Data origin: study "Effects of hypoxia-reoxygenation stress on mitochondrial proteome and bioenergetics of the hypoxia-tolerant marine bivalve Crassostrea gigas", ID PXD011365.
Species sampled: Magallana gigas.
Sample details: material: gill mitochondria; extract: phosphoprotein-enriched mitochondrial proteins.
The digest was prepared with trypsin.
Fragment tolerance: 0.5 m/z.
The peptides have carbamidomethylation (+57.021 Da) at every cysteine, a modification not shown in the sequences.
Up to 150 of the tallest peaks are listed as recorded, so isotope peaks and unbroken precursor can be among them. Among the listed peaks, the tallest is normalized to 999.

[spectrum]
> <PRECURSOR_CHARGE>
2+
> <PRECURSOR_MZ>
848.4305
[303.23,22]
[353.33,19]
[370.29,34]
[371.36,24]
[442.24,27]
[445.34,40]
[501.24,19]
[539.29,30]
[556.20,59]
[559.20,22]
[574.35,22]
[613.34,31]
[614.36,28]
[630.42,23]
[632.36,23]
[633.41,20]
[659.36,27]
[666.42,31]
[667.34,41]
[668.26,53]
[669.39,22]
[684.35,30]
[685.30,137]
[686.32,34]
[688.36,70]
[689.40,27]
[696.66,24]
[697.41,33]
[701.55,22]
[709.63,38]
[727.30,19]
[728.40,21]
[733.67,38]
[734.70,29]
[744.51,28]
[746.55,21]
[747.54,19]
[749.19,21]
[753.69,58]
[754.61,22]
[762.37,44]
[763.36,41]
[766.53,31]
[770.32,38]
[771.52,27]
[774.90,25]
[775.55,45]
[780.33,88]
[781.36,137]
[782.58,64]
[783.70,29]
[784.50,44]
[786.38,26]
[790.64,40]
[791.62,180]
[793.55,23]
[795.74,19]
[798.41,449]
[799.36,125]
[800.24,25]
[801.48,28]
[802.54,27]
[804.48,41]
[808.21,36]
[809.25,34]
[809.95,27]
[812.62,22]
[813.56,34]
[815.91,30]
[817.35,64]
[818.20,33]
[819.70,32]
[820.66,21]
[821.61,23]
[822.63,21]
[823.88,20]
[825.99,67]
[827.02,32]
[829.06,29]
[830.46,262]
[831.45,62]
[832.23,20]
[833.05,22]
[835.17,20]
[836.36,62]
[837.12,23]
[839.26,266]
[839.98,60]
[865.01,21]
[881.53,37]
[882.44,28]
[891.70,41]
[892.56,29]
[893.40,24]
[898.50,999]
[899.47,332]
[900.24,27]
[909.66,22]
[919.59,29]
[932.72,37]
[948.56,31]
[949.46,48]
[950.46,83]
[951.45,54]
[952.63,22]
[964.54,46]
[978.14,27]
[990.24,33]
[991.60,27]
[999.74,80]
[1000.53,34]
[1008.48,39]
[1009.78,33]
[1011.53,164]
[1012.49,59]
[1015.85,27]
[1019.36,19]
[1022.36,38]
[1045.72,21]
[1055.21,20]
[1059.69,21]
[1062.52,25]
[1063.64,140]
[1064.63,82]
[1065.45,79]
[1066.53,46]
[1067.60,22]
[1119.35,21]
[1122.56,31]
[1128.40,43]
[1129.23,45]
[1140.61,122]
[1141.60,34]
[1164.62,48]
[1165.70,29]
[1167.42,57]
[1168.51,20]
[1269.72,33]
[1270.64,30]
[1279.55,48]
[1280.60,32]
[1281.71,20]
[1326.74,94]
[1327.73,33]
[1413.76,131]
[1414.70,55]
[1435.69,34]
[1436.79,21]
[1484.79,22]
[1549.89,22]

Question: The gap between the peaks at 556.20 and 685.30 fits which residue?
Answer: Measured gap 129.10 versus residue mass 129.04: a match to glutamate (E).

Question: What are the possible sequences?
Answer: NPASGEEIPINEALNK
Estimated confidence: 99%

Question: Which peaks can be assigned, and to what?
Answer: y4 = 445.34 | b6-NH3 = 539.29 | b6 = 556.20 | y5 = 574.35 | b7-H2O = 667.34 | b7-NH3 = 668.26 | b7-NH3+i = 669.39 | b7 = 685.30 | b7+i = 686.32 | y6 = 688.36 | y6+i = 689.40 | b8-H2O = 780.33 | b8-NH3 = 781.36 | y15(2+) = 791.62 | b8 = 798.41 | b8+i = 799.36 | y7 = 801.48 | prec-H2O(2+) = 839.26 | y8-NH3 = 881.53 | y8 = 898.50 | y8+i = 899.47 | b10 = 1008.48 | y9 = 1011.53 | y9+i = 1012.49 | b11 = 1122.56 | y10 = 1140.61 | y10+i = 1141.60 | y11 = 1269.72 | y11+i = 1270.64 | y12 = 1326.74 | y12+i = 1327.73 | y13 = 1413.76 | y13+i = 1414.70 | b14 = 1435.69 | b14+i = 1436.79 | y14 = 1484.79

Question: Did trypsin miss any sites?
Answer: Missed sites: 0.